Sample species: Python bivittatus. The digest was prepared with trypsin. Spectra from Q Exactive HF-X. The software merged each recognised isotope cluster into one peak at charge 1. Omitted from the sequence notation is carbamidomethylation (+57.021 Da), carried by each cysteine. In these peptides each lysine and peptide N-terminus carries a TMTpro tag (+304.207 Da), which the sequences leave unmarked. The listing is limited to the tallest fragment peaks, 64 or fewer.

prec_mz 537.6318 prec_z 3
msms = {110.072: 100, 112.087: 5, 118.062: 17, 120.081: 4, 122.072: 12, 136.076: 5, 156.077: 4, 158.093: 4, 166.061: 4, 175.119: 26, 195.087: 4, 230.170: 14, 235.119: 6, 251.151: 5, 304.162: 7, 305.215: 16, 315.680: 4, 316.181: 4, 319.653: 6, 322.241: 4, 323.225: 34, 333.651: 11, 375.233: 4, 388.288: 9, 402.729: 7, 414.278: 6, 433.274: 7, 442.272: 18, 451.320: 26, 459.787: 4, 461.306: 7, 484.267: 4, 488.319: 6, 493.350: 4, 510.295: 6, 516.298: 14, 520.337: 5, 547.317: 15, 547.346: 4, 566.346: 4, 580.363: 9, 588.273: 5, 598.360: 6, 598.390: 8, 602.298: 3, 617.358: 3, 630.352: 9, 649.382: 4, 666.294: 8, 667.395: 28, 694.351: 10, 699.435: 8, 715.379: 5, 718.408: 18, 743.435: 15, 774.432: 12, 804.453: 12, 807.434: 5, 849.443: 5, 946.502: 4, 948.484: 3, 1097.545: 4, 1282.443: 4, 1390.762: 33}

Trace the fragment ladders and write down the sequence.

The precursor ion at m/z 537.6318 carries charge 3+, so its neutral mass is 1609.874 Da.

y ions: C-terminus first, starting mass water plus a proton (19.018):
y1 451.320: +432.302 = K(+304.21)
y2 580.363: +129.043 = E
y3 667.395: +87.032 = S
y4 804.453: +137.058 = H
Going from the last y ion to the whole peptide (MH+): 806.43 = a stretch that the mass alone does not identify

In the b series, reading runs from the N-terminus and begins at a proton (1.007):
b1 433.274: +432.267 = Q with the terminal +304.21
b2 547.317: +114.043 = N
b3 694.351: +147.034 = M(+15.99)
b4 807.434: +113.083 = L/I

Matched to QNM(+15.99)LHSEK, 1609.874 Da calc. The mass differences alone cannot distinguish L from I.

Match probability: 0.99
Marked peaks: 110.07 = Imm-H, 667.40 = y3, 451.32 = y1, 305.22 = whole tag, 547.32 = b2, 743.44 = b4-CH4SO, 516.30 = prec-CH4SO^3, 804.45 = y4, 694.35 = b3, 580.36 = y2, 630.35 = b3-CH4SO, 402.73 = y4^2, 433.27 = b1, 807.43 = b4, 649.38 = y3-H2O